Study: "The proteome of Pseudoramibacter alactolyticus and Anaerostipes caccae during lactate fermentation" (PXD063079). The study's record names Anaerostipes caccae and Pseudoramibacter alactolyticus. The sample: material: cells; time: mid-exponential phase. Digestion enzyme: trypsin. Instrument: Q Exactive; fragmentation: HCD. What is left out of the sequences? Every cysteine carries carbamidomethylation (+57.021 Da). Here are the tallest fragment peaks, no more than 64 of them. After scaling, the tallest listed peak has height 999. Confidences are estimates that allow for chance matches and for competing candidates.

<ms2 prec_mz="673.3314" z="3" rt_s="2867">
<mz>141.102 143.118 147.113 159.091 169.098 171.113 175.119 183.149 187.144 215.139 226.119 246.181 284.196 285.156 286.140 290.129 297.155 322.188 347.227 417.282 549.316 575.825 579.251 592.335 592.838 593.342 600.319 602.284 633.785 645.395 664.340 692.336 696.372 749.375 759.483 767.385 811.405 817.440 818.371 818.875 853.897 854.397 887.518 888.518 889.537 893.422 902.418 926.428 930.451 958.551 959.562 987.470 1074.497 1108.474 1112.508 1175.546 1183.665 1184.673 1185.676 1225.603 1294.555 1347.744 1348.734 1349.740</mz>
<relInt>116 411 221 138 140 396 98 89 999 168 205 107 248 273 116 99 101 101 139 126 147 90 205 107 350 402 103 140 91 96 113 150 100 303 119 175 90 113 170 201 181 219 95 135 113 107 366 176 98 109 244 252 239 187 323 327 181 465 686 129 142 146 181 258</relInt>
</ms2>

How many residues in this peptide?
17 amino acid residues.

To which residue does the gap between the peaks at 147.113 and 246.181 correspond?
Taking the difference yields 99.068, in agreement with valine (V), residue mass 99.068.

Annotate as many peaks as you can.
- 147.113: y1 +K
- 246.181: y2 +V
- 347.227: y3 +T
- 696.372: y5 +WY
- 811.405: y6 +D
- 926.428: y7 +D
- 1112.508: y8 +W
- 1225.603: y9 +L
- 818.371: y13++
- 853.897: y14++ +A
- 902.418: y15++ +P
- 215.139: b2 +TI
- 893.422: y15-H2O++
- 187.144: a2
- 284.196: a3
- 579.251: internal PATGDH
- 159.091: imm W
- 818.875: y13++ iso1
- 854.397: y14++ iso1

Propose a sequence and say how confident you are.
1) TIPATGDHLWDDWYTVK, 0.99